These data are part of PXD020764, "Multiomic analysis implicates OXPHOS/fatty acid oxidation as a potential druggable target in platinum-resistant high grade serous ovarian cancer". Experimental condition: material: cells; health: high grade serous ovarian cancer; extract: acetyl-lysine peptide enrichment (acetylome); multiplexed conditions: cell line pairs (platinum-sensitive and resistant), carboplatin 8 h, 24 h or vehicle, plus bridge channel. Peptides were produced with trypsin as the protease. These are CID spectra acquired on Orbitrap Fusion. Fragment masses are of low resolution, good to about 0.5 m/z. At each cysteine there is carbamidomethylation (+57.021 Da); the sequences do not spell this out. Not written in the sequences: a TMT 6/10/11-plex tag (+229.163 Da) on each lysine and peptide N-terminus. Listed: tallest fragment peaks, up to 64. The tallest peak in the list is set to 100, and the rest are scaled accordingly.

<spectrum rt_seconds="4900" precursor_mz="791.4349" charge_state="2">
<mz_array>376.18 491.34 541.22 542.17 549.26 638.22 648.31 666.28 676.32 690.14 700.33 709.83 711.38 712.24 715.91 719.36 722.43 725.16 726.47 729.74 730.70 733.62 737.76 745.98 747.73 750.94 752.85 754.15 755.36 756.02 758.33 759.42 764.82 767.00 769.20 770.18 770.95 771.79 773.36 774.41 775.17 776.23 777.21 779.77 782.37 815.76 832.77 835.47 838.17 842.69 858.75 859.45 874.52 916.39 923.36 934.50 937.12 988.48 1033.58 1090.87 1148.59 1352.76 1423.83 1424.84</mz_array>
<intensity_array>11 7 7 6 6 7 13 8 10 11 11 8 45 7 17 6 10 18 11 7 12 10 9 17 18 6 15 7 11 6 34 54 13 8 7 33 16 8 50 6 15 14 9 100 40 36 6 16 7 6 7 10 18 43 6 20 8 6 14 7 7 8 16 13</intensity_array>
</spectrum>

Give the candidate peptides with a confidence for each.
1) GFCQLVVSSSLR, secure

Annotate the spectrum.
y5	549.26
y9	988.48
y10	1148.59
b4	722.43
b5	835.47
b6	934.50
b7	1033.58
y6 or y11 2+	648.31
precursor-H2O 2+	782.37

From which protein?
Solute carrier family 12 member 7 (SLC12A7, Q9Y666), residues 760 to 771.